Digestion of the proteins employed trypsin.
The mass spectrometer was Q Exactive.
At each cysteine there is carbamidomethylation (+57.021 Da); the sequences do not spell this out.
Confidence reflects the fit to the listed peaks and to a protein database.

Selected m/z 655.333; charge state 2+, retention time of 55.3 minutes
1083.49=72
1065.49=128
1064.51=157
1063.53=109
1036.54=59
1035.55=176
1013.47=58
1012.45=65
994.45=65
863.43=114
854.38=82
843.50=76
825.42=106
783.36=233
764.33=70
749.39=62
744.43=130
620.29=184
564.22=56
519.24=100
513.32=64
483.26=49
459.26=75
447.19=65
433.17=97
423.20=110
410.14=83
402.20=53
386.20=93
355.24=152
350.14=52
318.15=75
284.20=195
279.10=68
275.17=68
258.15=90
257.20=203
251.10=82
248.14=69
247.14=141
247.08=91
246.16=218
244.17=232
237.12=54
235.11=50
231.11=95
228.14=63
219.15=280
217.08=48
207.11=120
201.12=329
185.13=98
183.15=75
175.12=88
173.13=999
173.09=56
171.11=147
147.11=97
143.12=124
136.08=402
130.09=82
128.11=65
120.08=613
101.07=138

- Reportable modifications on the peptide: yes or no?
  No, none to report.

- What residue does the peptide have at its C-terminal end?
  R, that is, arginine.

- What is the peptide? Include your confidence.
  FVAENFLENAR
Reliability: 0.99
Runners-up: none

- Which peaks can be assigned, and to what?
  120.08 -> imm(F) | 175.12 -> y1+ | 219.15 -> a2+ | 246.16 -> y2+ | 247.14 -> b2+ | 749.39 -> y6+ | 863.43 -> y7+ | 1063.53 -> y9+ | 1064.51 -> b9+
Probably mixed in: AVIALVTSGGVVPK, 2+, precursor 655.91. Ions: 147.11 -> y1+ | 171.11 -> b2+ | 244.17 -> y2+ | 284.20 -> b3+ | 355.24 -> b4+ | 744.43 -> y8+ | 843.50 -> y9+